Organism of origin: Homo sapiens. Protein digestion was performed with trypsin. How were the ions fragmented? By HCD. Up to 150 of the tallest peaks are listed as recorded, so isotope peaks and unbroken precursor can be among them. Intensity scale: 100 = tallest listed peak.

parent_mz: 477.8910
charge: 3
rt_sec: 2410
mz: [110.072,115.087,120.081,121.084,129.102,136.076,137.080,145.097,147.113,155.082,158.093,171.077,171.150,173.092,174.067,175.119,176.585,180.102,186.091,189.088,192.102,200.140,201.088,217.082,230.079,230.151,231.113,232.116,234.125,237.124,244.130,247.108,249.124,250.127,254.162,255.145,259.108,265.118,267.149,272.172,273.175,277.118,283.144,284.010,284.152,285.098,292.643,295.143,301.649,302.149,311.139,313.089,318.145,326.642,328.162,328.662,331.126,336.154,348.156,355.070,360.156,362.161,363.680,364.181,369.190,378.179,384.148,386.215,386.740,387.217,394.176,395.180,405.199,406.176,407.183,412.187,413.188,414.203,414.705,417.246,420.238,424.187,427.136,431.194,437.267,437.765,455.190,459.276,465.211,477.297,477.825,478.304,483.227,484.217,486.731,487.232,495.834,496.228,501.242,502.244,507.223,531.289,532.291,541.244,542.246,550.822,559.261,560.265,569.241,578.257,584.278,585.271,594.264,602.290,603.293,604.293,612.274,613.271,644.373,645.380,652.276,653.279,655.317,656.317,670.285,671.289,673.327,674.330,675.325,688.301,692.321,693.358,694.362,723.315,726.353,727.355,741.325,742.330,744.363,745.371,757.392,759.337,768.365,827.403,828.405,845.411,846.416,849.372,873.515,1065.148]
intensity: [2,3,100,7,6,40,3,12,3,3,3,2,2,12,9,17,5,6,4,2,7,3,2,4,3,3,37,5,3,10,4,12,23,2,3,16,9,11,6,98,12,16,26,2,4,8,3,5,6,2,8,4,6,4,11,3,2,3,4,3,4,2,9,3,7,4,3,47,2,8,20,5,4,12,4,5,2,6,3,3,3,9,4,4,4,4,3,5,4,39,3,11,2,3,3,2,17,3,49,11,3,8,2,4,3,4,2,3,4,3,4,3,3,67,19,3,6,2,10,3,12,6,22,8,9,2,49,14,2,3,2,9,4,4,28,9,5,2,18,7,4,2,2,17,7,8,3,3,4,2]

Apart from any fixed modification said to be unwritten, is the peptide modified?
Reportable modification: yes; deamidation on N9.

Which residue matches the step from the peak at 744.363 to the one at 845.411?
A gap of 101.048 fits threonine (T), residue mass 101.048.

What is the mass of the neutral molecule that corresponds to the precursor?
(m/z − 1.00728) × 3 = 1430.651 Da.

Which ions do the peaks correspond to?
F immonium at 120.08, F immonium 13C at 121.08, Y immonium at 136.08, Y immonium 13C at 137.08, int TA-CO at 145.10, int TA-H2O at 155.08, y1-NH3 at 158.09, int TA at 173.09, y1 at 175.12, int TN[+0.9840]-CO at 189.09, int TN[+0.9840] at 217.08, int N[+0.9840]N at 230.08, int YT-CO at 237.12, int TAA at 244.13, int YT-H2O at 247.11, a2 at 249.12, a2 13C at 250.13, y2-H2O at 254.16, y2-NH3 at 255.15, b2-H2O at 259.11, int YT at 265.12, int FF-CO at 267.15, y2 at 272.17, y2 13C at 273.18, b2 at 277.12, int FY-CO at 283.14, y5-H2O^2+ at 292.64, int FF at 295.14, y5^2+ at 301.65, y5^2+ 13C at 302.15, int FY at 311.14, int YTA-H2O at 318.15, y6-H2O^2+ at 328.16, y6-H2O^2+ 13C at 328.66, int TN[+0.9840]N at 331.13, int YTA at 336.15, y7-H2O^2+ at 363.68, y7-H2O^2+ 13C at 364.18, y3-NH3 at 369.19, y3 at 386.22, y3 13C at 387.22, int FYT-H2O at 394.18, int FYT-H2O 13C at 395.18, b3-H2O at 406.18, int FYT at 412.19, int FYT 13C at 413.19, y8-H2O^2+ at 414.20, y8-H2O^2+ 13C at 414.71, b3 at 424.19, int FYTA at 483.23, y4-NH3 at 484.22, y9-NH3^2+ at 496.23, y4 at 501.24, y4 13C at 502.24, b4-H2O at 569.24, y5-H2O at 584.28, y5 at 602.29, y5 13C at 603.29, y5 13C2 at 604.29, y6-H2O at 655.32, y6-H2O 13C at 656.32, b5-H2O at 670.29, b5-H2O 13C at 671.29, y6 at 673.33, y6 13C at 674.33, b5 at 688.30, y7-H2O at 726.35, y7-H2O 13C at 727.36, b6-H2O at 741.33, b6-H2O 13C at 742.33, y7 at 744.36, y7 13C at 745.37, b6 at 759.34, y8-H2O at 827.40, y8-H2O 13C at 828.41, y8 at 845.41, y8 13C at 846.42

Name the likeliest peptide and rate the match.
EFFYTAATN[+0.9840]NPR (prob. 0.98)